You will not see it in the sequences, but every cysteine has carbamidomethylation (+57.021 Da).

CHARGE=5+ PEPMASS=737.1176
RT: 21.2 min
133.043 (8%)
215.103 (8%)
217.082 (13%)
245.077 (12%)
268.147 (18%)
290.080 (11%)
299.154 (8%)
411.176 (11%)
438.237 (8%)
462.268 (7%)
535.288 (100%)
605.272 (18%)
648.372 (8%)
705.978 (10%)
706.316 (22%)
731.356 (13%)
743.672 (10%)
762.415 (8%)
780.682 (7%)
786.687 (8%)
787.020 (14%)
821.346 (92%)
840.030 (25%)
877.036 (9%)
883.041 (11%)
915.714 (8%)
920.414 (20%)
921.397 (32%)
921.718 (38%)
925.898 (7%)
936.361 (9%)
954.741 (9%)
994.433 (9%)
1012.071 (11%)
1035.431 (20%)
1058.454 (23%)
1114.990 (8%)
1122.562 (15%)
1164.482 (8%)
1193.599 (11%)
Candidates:
1) KGTTGCTDVDECEIGAHNCDMHASCLNIPGSFK: firm, 99%
Molecular formula: C148H233N45O55S5; Calculated mass: 3680.5422 Da; Precursor error: +2.5 ppm; Intensity explained: 79%; Protein match: Fibrillin-2 (FBN2, P35556); Taxon: Homo sapiens; Residues whose order the peaks leave open: K1-C6, G15-A16, N18-D20, M21-H22, S24-C25, G30-K33
Labelled peaks:
133.043 (8%) imm(C(cam))
215.103 (8%) int. DV
217.082 (13%) int. TD
245.077 (12%) int. DE
268.147 (18%) y5²⁺
290.080 (11%) int. EC
299.154 (8%) unassigned
411.176 (11%) b8²⁺
438.237 (8%) y4
462.268 (7%) unassigned
535.288 (100%) y5
605.272 (18%) b6
648.372 (8%) y6
705.978 (10%) y19³⁺
706.316 (22%) b7
731.356 (13%) y13²⁺
743.672 (10%) y20³⁺
762.415 (8%) y7
780.682 (7%) unassigned
786.687 (8%) y21³⁺
787.020 (14%) y21³⁺ isotope
821.346 (92%) b8
840.030 (25%) y22³⁺
877.036 (9%) unassigned
883.041 (11%) y23³⁺
915.714 (8%) unassigned
920.414 (20%) b9
921.397 (32%) unassigned
921.718 (38%) unassigned
925.898 (7%) y16²⁺
936.361 (9%) b25³⁺
954.741 (9%) unassigned
994.433 (9%) y17²⁺
1012.071 (11%) b27³⁺
1035.431 (20%) unassigned
1058.454 (23%) y19²⁺
1114.990 (8%) unassigned
1122.562 (15%) y10
1164.482 (8%) b11
1193.599 (11%) y11

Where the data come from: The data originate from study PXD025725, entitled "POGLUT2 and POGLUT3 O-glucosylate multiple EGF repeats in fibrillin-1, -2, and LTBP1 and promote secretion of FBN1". The sample was obtained from Homo sapiens. Conditions of this sample: strain: HEK293T; material: recombinant protein purified from conditioned medium; genotype: wild type; protein: FBN2 N-terminal fragment. Enzyme: trypsin. MS2 spectra: HCD, acquired on Q Exactive.